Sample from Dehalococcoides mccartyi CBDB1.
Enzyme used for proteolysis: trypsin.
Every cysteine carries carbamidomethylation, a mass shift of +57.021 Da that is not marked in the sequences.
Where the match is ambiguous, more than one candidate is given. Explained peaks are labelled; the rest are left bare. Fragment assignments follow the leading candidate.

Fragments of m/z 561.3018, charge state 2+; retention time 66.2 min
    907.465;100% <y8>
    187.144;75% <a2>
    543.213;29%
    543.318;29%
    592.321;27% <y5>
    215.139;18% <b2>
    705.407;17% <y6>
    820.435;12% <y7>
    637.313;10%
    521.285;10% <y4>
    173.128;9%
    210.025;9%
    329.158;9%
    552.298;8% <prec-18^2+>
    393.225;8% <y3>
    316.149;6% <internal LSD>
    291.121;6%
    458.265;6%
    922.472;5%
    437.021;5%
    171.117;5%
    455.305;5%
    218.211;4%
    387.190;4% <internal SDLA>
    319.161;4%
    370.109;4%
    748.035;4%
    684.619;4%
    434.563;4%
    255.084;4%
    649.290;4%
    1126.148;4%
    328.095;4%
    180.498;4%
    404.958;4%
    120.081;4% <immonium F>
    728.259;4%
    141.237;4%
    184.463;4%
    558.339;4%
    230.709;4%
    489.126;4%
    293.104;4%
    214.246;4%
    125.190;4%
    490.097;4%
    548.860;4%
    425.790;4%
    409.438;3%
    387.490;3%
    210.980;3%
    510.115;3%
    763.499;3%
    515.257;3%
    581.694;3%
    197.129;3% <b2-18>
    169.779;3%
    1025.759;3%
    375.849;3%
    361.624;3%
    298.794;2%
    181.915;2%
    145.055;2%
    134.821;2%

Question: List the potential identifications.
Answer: TLSDLAQFAR
Match probability: 99%

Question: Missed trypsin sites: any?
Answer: No missed cleavages.